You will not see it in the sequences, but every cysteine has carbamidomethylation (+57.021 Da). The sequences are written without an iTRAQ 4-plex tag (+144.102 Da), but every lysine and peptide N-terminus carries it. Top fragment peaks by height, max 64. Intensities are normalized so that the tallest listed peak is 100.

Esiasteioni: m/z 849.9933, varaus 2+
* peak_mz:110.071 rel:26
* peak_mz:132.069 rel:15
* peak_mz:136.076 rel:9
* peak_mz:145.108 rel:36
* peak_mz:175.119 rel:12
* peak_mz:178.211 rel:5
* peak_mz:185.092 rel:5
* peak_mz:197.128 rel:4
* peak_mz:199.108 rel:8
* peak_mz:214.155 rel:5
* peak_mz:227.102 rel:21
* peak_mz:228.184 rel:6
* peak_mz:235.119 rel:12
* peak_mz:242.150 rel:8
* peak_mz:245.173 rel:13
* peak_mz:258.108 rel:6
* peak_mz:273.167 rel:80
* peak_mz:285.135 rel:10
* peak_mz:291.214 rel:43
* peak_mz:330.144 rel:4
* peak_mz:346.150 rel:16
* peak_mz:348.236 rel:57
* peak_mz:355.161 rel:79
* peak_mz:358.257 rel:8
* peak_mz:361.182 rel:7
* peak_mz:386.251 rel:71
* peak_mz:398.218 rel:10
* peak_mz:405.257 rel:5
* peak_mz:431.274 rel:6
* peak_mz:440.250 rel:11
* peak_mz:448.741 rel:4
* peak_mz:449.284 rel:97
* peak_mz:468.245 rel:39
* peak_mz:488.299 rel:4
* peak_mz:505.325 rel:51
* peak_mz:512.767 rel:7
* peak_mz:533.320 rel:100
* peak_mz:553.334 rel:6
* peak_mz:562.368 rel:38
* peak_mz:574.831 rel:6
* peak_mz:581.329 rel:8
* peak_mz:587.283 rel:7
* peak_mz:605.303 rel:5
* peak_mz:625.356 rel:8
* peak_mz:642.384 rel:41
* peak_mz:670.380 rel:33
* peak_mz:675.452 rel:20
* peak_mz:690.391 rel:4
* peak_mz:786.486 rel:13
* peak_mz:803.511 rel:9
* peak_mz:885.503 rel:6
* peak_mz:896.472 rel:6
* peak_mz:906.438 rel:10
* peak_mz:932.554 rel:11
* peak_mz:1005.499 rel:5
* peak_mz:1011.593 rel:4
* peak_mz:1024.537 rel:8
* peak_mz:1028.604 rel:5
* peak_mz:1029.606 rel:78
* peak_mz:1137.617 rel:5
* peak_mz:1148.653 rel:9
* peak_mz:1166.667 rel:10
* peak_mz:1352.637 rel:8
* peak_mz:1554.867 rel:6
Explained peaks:
- y1+, 291.214
- y2+, 348.236
- y3+, 449.284
- y4+, 562.368
- y5+, 675.452
- y6+, 803.511
- y7+, 932.554
- y8+, 1029.606
- y9+, 1166.667
- b1+, 273.167
- b2+, 386.251
- b3+, 533.320
- b4+, 670.380
- b6+, 896.472
- b6++, 448.741
- b7+, 1024.537
- b7++, 512.767
- b8+, 1137.617
- y3-H2O+, 431.274
- y6-NH3+, 786.486
- y8-H2O+, 1011.593
- y9-H2O+, 1148.653
- y9-H2O++, 574.831
- a1+, 245.173
- a2+, 358.257
- a3+, 505.325
- a4+, 642.384
- PE-CO internal, 199.108
- QL-CO internal, 214.155
- PE internal, 227.102
- HP internal, 235.119
- QL internal, 242.150
- EQ internal, 258.108
- FH internal, 285.135
- PEQ internal, 355.161
- LFH internal, 398.218
- PEQL internal, 468.245
- PEQLI internal, 581.329
- imm(H), 110.071
- tag ion, 145.108
Sequences that fit: {"QLFHPEQLITGK": 0.99}
Chemical formula: C73[13C]6H127N19[15N]2O20
Calculated mass: 1697.9708 Da
Precursor mass error: +0.7 ppm
Cleavages seen: 11 of 11
Order taken from the database: none

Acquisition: Organism(s): Mus musculus. Cleaved with trypsin. The mass spectrometer used for acquisition was Q Exactive.